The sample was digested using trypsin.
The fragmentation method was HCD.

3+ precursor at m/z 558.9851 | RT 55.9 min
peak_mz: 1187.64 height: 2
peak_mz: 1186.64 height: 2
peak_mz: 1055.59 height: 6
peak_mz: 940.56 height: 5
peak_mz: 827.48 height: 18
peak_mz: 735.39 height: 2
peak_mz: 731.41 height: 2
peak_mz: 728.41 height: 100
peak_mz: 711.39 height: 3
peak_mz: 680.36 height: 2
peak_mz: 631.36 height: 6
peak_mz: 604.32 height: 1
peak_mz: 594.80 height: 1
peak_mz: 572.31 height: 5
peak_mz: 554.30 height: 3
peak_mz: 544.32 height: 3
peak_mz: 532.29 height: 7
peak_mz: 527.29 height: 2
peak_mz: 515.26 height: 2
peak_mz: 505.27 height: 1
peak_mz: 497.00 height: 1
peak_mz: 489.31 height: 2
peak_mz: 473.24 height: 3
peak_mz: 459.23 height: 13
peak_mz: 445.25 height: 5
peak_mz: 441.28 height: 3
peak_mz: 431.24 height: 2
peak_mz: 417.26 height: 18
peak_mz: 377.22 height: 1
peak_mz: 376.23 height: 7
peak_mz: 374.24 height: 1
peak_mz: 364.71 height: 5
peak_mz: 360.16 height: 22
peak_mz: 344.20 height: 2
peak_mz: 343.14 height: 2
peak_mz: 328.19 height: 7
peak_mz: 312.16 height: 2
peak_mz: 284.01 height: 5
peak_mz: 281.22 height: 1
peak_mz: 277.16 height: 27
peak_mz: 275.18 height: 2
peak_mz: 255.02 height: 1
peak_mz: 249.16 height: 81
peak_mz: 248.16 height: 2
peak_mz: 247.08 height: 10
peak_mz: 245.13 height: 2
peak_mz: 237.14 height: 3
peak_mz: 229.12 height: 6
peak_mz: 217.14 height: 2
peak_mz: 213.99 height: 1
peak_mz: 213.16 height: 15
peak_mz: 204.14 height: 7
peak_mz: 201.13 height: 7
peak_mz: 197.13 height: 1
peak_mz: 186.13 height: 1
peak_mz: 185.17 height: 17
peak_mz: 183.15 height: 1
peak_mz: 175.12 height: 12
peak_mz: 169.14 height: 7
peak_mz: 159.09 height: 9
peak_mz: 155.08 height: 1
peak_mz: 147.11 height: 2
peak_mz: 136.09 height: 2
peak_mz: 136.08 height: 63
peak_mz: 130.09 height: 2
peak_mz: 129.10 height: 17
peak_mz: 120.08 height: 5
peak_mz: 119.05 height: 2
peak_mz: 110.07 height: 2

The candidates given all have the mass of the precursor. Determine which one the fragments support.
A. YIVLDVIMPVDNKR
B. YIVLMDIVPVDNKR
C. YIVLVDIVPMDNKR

The answer is B. Count of matched b and y ions: 10 for A, 14 for B and 7 for C.

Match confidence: 0.99
Peak assignments:
136.08	imm Y
169.14	internal-VP-CO
175.12	y_1
185.17	internal-IV-CO
197.13	internal-VP
201.13	internal-DI-CO
213.16	internal-IV
217.14	internal-LM-CO
229.12	internal-DI
245.13	internal-LM
247.08	internal-MD
249.16	a_2
277.16	b_2
312.16	internal-PVD
328.19	internal-DIV
344.20	internal-VLM
360.16	internal-LMD
364.71	y_6++
376.23	b_3
417.26	y_3
459.23	internal-VLMD
473.24	internal-LMDI
489.31	b_4
515.26	y_4-NH3
532.29	y_4
554.30	internal-PVDNK
631.36	y_5
711.39	y_6-NH3
728.41	y_6
735.39	b_6
827.48	y_7
940.56	y_8
1055.59	y_9
1186.64	y_10
1187.64	y_10 isotope